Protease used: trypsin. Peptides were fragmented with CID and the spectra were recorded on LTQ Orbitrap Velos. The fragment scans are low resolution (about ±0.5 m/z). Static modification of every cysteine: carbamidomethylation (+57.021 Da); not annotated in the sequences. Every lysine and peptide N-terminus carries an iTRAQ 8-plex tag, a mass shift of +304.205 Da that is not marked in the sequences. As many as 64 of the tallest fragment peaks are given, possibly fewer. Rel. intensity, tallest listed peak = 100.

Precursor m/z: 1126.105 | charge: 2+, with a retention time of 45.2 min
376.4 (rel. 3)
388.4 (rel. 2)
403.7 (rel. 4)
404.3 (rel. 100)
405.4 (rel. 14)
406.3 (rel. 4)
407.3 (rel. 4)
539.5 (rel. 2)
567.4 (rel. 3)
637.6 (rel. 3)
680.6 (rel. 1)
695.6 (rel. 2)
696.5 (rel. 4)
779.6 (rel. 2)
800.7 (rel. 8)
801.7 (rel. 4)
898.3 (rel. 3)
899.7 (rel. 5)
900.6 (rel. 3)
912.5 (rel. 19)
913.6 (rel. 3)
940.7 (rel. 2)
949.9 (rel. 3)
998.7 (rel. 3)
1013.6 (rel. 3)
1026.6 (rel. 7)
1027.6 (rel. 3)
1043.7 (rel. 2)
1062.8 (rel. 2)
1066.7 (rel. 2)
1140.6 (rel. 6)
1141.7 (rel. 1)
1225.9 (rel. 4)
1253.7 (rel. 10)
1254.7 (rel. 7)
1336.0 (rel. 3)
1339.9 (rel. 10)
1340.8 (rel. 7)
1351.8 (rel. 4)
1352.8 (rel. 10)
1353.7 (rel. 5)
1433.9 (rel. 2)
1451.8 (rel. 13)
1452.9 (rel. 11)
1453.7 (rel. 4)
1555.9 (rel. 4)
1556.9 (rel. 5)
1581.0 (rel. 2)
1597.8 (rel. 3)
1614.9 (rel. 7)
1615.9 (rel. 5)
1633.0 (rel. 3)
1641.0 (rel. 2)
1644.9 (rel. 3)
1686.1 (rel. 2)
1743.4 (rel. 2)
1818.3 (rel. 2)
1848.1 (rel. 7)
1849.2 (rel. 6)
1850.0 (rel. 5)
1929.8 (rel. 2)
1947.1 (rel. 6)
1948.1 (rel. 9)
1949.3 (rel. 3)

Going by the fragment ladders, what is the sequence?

Precursor record: m/z 1126.105 | charge 2+ | neutral mass 2250.195 Da.

In the y series, reading runs from the C-terminus and begins at water plus a proton (19.018):
y? 637.6: +618.6 = a gap, perhaps K(+304.21) + W
y? 800.7: +163.1 = Y
y? 899.7: +99.0 = V
y? 998.7: +99.0 = V
y? 1225.9: +227.2 = a gap, perhaps A + R, or L/I + N, or Q + V
y? 1339.9: +114.0 = N
y? 1555.9: +216.0 = a gap, perhaps D + T, or E + S
y? 1848.1: +292.2 = a gap, perhaps E + Y
Step from the last y ion to MH+: 403.1 = V with the terminal +304.21

The b ladder begins at 1.007 (a proton) and is read from the N-terminus:
b1 404.3: +403.3 = V with the terminal +304.21
b2 567.4: +163.1 = Y
b3 696.5: +129.1 = E
b5 912.5: +216.0 = a gap, perhaps D + T, or E + S
b6 1026.6: +114.1 = N
b7 1140.6: +114.0 = N
b8 1253.7: +113.1 = L/I
b9 1352.8: +99.1 = V
b10 1451.8: +99.0 = V
b11 1614.9: +163.1 = Y
Interval from the last b ion to the full peptide (MH+ less H2O): 618.3 = a gap, perhaps K(+304.21) + W

Putting the steps together: VYE<gap 216.0>NNLVVY<gap 618.6>. This is not a full sequence. L stands for leucine or isoleucine, which have the same mass.

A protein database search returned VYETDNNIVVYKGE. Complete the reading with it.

216.0: TD, 216.075 by calculation
618.6: K[+304.2054]GE, 618.364 by calculation
Peptide mass: 2250.199 Da (calculated).

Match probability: 0.99
Marked peaks: 376.4 (a1+), 404.3 (b1+), 405.4 (b1+ iso1), 539.5 (a2+), 567.4 (b2+), 637.6 (y3+), 696.5 (b3+), 800.7 (y4+), 801.7 (y4+ iso1), 899.7 (y5+), 900.6 (y5+ iso1), 912.5 (b5+), 913.6 (b5+ iso1), 998.7 (y6+), 1026.6 (b6+), 1027.6 (b6+ iso1), 1140.6 (b7+), 1141.7 (b7+ iso1), 1225.9 (y8+), 1253.7 (b8+), 1254.7 (b8+ iso1), 1339.9 (y9+), 1340.8 (y9+ iso1), 1352.8 (b9+), 1353.7 (b9+ iso1), 1433.9 (b10-H2O+), 1451.8 (b10+), 1452.9 (b10+ iso1), 1555.9 (y11+), 1597.8 (b11-NH3+), 1614.9 (b11+), 1615.9 (b11+ iso1), 1848.1 (y13+), 1849.2 (y13+ iso1)